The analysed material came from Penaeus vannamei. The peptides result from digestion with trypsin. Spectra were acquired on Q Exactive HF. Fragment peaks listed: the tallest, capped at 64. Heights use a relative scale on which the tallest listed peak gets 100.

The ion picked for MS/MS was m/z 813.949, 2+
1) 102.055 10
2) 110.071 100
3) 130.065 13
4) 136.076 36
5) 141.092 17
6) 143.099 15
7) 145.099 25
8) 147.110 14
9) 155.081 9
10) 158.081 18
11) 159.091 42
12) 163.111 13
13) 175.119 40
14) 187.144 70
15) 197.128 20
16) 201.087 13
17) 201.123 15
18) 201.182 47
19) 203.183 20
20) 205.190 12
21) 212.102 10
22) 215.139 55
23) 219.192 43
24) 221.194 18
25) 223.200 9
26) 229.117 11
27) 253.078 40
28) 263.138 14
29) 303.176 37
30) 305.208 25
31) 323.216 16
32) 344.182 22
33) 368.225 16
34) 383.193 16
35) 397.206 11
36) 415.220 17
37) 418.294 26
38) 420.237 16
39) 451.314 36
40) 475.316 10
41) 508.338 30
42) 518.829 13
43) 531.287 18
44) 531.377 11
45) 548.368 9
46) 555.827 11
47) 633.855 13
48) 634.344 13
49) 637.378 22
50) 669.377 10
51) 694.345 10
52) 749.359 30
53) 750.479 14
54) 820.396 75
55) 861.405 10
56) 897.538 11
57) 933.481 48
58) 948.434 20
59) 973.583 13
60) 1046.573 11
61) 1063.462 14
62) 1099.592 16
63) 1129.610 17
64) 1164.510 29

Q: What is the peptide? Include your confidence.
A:
1) TLEALSDFLEGK(itraq8) - 0.99

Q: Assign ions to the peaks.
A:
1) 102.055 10 imm E
2) 110.071 100 ?
3) 130.065 13 ?
4) 136.076 36 ?
5) 141.092 17 ?
6) 143.099 15 ?
7) 145.099 25 ?
8) 147.110 14 ?
9) 155.081 9 ?
10) 158.081 18 ?
11) 159.091 42 ?
12) 163.111 13 ?
13) 175.119 40 ?
14) 187.144 70 a2
15) 197.128 20 b2-H2O
16) 201.087 13 ?
17) 201.123 15 ?
18) 201.182 47 ?
19) 203.183 20 ?
20) 205.190 12 ?
21) 212.102 10 ?
22) 215.139 55 b2
23) 219.192 43 ?
24) 221.194 18 ?
25) 223.200 9 ?
26) 229.117 11 ?
27) 253.078 40 ?
28) 263.138 14 ?
29) 303.176 37 ?
30) 305.208 25 ?
31) 323.216 16 ?
32) 344.182 22 b3
33) 368.225 16 ?
34) 383.193 16 ?
35) 397.206 11 b4-H2O
36) 415.220 17 b4
37) 418.294 26 ?
38) 420.237 16 ?
39) 451.314 36 y1
40) 475.316 10 ?
41) 508.338 30 y2
42) 518.829 13 ?
43) 531.287 18 ?
44) 531.377 11 ?
45) 548.368 9 ?
46) 555.827 11 ?
47) 633.855 13 y9-NH3²⁺
48) 634.344 13 ?
49) 637.378 22 y3
50) 669.377 10 ?
51) 694.345 10 ?
52) 749.359 30 ?
53) 750.479 14 y4
54) 820.396 75 ?
55) 861.405 10 ?
56) 897.538 11 y5
57) 933.481 48 ?
58) 948.434 20 ?
59) 973.583 13 ?
60) 1046.573 11 ?
61) 1063.462 14 ?
62) 1099.592 16 y7
63) 1129.610 17 ?
64) 1164.510 29 ?

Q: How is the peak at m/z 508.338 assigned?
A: Identity of m/z 508.338: y2 - the last 2 residues (GK), charge 1+.